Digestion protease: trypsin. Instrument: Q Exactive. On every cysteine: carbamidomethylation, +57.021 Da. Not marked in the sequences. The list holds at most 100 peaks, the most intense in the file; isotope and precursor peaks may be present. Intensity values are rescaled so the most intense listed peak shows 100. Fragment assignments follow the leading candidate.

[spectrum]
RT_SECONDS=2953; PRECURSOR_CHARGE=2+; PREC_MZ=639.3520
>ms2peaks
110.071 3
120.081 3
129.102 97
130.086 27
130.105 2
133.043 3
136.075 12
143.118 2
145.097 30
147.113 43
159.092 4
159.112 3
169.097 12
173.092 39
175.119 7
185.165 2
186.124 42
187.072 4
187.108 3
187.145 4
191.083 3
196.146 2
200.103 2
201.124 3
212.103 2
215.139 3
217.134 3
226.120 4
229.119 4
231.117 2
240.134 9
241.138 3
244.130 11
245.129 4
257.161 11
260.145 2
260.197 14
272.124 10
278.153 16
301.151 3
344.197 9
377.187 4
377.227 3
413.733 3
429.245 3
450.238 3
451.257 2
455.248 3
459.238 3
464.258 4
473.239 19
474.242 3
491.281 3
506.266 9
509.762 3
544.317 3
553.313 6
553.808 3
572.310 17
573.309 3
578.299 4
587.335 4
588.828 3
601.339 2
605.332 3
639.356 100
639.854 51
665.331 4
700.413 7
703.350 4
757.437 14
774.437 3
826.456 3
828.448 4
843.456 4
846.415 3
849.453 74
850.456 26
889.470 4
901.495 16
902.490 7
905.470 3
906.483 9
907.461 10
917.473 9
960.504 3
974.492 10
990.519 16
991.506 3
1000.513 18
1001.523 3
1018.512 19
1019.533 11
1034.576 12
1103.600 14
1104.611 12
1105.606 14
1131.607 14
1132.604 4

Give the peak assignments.
y1+: 147.11
y2+: 278.15
y3+: 377.23
y4+: 506.27
y5+: 605.33
y7+: 849.45
y9+: 1034.58
y10+: 1105.61
y10++: 553.31
y11++: 588.83
b2+: 173.09
b3+: 244.13
b4+: 301.15
b5+: 429.25
b9+: 901.50
b11+: 1131.61
y1-H2O+: 129.10
y1-NH3+: 130.09
y2-H2O+: 260.15
y5-H2O+: 587.34
b3-H2O+: 226.12
a2+: 145.10
a11+: 1103.60
prec++: 639.36
internal AAG: 200.10
internal AGK: 257.16
internal PFV: 344.20
internal PFVE: 473.24
internal PFVEV: 572.31
internal PFVEVM: 703.35
immonium F: 120.08
y1-H2O+ iso1: 130.11
internal PFVE iso1: 474.24
internal PFVEV iso1: 573.31
prec++ iso1: 639.85
y7+ iso1: 850.46
a11+ iso1: 1104.61
b11+ iso1: 1132.60

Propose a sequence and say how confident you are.
TAAGKPFVEVMK (0.99)

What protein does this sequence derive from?
Fructose-bisphosphate aldolase (FBA7, A0A3Q7HX95), residues 83 to 94.